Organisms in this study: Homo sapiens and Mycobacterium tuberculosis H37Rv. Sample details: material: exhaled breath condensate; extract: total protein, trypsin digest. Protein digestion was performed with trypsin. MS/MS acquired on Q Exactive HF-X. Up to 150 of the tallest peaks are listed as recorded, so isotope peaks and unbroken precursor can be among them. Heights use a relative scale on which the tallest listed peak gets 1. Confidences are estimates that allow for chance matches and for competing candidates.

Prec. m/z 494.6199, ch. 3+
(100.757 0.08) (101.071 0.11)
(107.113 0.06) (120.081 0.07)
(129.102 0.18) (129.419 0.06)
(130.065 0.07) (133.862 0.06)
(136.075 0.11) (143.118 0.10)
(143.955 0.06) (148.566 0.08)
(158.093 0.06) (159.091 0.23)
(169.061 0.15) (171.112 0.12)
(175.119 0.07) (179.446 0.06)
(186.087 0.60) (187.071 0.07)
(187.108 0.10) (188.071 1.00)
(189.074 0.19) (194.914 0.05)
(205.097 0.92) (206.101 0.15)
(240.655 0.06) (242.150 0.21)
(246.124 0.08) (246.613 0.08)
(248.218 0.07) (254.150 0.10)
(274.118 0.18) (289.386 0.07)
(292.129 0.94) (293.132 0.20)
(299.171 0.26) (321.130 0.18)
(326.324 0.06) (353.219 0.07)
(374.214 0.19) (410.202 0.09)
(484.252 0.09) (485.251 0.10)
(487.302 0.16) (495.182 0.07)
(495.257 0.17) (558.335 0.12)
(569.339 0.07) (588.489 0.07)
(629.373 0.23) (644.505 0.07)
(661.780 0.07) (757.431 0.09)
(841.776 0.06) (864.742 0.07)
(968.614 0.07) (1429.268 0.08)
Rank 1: VAALQEIQAAIGAAR (near certain, 99%)
Molecular formula: C64H112N20O20
Mass error: +1.1 ppm
Explained intensity: 16%
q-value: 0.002
Source protein: UPF0182 protein Rv3193c (Rv3193c, P9WFL3)
Residues: 949-963
Neutral mass: 1480.838 Da
Residues the ladder does not order: V1-A2, L4-I7, G12-A14
Annotated peaks: immonium Q (101.071) | a2 (143.118) | y1-17 (158.093) | b2 (171.112) | y1 (175.119) | b3 (242.150) | y4 (374.214) | y5 (487.302) | y6 (558.335) | y7 (629.373) | y8 (757.431)